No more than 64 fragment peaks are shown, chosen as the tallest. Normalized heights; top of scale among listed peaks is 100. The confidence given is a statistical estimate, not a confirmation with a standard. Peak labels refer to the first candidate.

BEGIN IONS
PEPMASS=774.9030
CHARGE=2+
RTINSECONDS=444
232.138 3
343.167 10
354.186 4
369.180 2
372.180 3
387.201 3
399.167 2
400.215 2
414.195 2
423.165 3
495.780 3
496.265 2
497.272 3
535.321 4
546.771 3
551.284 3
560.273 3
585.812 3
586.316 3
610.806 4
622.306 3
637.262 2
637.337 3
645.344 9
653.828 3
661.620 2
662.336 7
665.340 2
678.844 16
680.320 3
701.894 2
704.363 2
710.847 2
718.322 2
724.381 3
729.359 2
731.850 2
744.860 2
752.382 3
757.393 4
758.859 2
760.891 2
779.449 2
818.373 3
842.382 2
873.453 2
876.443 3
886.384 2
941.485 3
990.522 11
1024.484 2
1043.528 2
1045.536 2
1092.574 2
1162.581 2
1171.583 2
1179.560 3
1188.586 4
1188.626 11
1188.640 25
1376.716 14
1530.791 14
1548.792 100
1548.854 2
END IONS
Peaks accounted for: {"343.17": "b4-H2O", "535.32": "y4", "585.81": "y10-H2O(2+)", "586.32": "y10-NH3(2+)", "645.34": "y11(2+)", "724.38": "y13(2+)", "876.44": "y7-NH3", "886.38": "b9", "990.52": "y8", "1188.63": "y10", "1376.72": "y12", "1548.79": "prec"}
What it could be:
1. TASTPTPDDKLFQK | 99%
PTMs: none; Elemental formula: C68H109N17O24; Monoisotopic mass: 1547.7831 Da; Matched intensity: 49%; Cleavages seen: 7 of 13; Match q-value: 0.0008

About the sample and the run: The enzyme used for digestion was trypsin.